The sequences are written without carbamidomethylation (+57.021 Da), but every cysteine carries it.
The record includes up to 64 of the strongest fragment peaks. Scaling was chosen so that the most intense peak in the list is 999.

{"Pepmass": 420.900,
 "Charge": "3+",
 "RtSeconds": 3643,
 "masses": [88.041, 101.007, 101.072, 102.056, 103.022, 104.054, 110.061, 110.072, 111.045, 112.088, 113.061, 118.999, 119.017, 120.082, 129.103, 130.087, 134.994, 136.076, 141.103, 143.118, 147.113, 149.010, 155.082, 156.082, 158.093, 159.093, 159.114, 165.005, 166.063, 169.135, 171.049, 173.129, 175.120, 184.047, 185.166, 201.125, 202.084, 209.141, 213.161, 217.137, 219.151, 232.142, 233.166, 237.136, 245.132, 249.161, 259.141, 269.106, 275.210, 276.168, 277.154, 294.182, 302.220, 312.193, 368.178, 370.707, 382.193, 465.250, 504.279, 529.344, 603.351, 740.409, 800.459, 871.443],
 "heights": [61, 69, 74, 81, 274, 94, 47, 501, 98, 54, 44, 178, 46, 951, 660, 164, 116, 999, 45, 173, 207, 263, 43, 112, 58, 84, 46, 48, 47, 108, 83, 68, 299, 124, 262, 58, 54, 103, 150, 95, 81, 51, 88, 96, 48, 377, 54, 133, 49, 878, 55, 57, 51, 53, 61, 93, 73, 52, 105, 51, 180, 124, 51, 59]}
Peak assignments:
* 175.120 = y1 +R
* 276.168 = y2 +T
* 504.279 = y4 +ID
* 603.351 = y5 +V
* 740.409 = y6 +H
* 370.707 = y6++
* 871.443 = y7 +M
* 277.154 = b2 +LY
* 158.093 = y1-NH3
* 249.161 = a2
* 368.178 = int. MHV
* 382.193 = int. IMH
* 465.250 = int. HVID
* 88.041 = D immonium
* 104.054 = M immonium
* 110.072 = H immonium
* 112.088 = R-NH3 immonium
* 136.076 = Y immonium
Top hit: LYIMHVIDTR
Confidence: 99%
Modifications: none
Formula: C57H93N15O15S
Monoisotopic mass: 1259.6696 Da
Share of listed intensity explained: 41%
Bonds covered: 7 of 9
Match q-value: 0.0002
Measured neutral mass: 1259.678 Da
Order not shown by the fragments: L1-Y2, I7-D8

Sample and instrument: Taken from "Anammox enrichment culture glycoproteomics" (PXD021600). The study covers Candidatus Kuenenia stuttgartensis and Candidatus Brocadia sapporoensis. Experimental condition: material: enrichment culture biomass. The peptides come from proteins digested with trypsin. Setup: Q Exactive, HCD.